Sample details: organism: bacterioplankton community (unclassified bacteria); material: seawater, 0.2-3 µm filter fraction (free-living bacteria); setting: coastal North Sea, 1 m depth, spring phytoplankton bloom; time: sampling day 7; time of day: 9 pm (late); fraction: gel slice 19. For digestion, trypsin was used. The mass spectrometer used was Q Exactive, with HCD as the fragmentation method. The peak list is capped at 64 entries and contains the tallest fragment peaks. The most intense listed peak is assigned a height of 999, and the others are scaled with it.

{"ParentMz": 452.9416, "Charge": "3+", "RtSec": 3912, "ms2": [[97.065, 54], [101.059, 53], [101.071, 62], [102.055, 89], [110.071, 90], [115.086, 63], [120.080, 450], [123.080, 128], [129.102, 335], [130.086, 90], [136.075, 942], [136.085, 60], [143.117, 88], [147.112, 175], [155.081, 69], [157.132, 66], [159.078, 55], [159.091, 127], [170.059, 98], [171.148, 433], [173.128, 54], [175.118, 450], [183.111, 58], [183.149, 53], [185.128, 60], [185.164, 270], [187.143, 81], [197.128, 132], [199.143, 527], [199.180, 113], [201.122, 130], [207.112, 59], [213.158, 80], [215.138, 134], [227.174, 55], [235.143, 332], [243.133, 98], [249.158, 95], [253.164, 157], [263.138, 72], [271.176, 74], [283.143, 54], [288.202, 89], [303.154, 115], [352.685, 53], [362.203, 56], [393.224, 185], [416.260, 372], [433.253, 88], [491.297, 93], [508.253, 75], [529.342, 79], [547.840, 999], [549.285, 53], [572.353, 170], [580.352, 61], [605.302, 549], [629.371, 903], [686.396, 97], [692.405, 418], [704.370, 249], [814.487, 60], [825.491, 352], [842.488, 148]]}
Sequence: VYLRPGVGVGALR 99%
PTMs: none | Elemental formula: C62H105N19O15 | Calculated mass: 1355.8038 Da | Error: -0.6 ppm | Intensity explained: 46% | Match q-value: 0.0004 | Neutral mass: 1355.803 Da | Order taken from the database: V1-Y2, G10-A11
Identified fragments: 547.840 -> y11++ | 136.075 -> immonium Y | 629.371 -> b5 | 175.118 -> y1 | 416.260 -> y4 | 825.491 -> y9 | 235.143 -> a2 | 572.353 -> y6 | 842.488 -> b8 | 686.396 -> b6 | 491.297 -> y10++ | 288.202 -> y2 | 433.253 -> internal-YLR | 271.176 -> y2-NH3 | 263.138 -> b2 | 155.081 -> internal-PG | 157.132 -> internal-AL-CO | 814.487 -> a8 | 185.128 -> internal-AL